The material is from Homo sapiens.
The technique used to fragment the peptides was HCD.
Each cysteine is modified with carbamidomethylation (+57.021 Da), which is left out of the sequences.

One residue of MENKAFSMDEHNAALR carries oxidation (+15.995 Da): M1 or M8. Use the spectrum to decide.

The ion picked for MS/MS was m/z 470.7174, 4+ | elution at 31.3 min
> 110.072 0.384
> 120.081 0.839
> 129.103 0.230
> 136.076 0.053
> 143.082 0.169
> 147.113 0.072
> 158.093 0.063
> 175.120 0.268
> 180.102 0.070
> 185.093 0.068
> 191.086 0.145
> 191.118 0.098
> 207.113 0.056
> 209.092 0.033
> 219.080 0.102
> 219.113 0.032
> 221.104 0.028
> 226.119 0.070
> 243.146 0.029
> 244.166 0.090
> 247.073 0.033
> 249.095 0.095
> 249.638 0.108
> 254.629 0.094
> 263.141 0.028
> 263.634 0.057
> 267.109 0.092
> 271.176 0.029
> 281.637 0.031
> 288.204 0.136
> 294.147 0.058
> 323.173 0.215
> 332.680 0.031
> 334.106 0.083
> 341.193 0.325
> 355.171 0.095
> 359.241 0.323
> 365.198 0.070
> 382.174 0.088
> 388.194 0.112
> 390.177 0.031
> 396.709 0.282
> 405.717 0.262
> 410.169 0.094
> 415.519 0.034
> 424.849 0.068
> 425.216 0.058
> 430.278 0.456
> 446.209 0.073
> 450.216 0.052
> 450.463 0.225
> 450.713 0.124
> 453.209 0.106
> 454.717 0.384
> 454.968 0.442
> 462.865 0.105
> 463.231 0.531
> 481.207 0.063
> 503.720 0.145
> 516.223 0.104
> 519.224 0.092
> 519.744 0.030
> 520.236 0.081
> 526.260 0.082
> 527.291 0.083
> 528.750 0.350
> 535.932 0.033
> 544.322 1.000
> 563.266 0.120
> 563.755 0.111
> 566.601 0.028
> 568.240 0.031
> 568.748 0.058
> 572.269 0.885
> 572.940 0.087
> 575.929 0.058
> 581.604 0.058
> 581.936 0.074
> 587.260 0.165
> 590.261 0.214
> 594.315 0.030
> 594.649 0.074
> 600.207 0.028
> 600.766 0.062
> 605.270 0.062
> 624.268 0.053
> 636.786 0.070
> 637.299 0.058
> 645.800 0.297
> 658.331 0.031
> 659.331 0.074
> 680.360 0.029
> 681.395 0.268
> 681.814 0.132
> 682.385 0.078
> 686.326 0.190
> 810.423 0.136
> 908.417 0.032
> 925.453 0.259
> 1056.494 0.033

The fragment evidence, y9²⁺ at 528.750, y10²⁺ at 572.269 and y11²⁺ at 645.800, agrees with M1 but not with M8. The modified site is M1, giving M(ox)ENKAFSMDEHNAALR.

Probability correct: 99%
Identified fragments: y1 (175.12); y2 (288.20); y3 (359.24); y4 (430.28); y5 (544.32); y6²⁺ (341.19); y7 (810.42); y7²⁺ (405.72); y8 (925.45); y8²⁺ (463.23); y9 (1056.49); y9²⁺ (528.75); y10²⁺ (572.27); y11²⁺ (645.80); b4 (519.22); b5 (590.26); y1-NH3 (158.09); y2-NH3 (271.18); y5-NH3 (527.29); y6-NH3²⁺ (332.68); y7-H2O²⁺ (396.71); y8-NH3 (908.42); y8-NH3²⁺ (454.72); y9-H2O²⁺ (519.74); y9-NH3²⁺ (520.24); y10-H2O²⁺ (563.27); y10-NH3²⁺ (563.76); b5-CH4SO (526.26); int(AA) (143.08); int(SM-CO) (191.09); int(AF-CO) (191.12); int(SM) (219.08); int(AF) (219.11); int(NK) (243.15); int(MD) (247.07); int(EH) (267.11); int(SMD) (334.11); immonium H (110.07); immonium F (120.08)